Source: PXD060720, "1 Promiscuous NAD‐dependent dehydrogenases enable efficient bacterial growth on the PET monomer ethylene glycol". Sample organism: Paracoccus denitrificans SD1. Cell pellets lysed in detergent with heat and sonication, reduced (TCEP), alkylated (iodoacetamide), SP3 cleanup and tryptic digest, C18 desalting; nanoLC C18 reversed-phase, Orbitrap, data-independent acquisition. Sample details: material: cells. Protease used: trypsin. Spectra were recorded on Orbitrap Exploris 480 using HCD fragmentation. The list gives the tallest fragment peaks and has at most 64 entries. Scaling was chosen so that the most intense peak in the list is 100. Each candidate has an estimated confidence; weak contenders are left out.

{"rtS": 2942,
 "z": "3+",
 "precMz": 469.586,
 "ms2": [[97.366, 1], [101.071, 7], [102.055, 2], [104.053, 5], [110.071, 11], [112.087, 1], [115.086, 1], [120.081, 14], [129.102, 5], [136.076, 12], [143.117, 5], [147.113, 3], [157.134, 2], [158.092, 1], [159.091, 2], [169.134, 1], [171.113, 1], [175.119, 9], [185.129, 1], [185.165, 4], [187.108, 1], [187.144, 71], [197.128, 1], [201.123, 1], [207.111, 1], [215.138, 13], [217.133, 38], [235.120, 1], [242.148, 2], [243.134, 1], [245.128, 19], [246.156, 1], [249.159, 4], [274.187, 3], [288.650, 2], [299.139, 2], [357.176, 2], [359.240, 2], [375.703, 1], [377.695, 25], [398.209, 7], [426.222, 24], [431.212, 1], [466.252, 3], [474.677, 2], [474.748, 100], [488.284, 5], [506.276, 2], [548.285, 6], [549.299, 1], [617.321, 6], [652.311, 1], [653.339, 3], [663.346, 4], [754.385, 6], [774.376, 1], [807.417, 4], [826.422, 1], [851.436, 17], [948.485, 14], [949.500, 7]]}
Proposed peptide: TLPFPPHEEIAR, 0.99
Mods: none
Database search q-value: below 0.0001
Species: Paracoccus denitrificans
Precursor neutral mass: 1405.736 Da
Peak labels: 102.055: E immonium, 110.071: H immonium, 112.087: R-NH3 immonium, 120.081: F immonium, 157.134: IA-CO internal, 158.092: y1-NH3, 175.119: y1, 185.129: IA internal, 187.144: a2, 197.128: b2-H2O, 215.138: b2, 217.133: PF-CO internal, 235.120: PH internal, 243.134: EI internal, 245.128: PF internal, 246.156: y2, 359.240: y3, 377.695: y6^2, 398.209: y10^3, 426.222: y7^2, 474.748: y8^2, 488.284: y4, 548.285: y9^2, 617.321: y5, 754.385: y6, 851.436: y7, 948.485: y8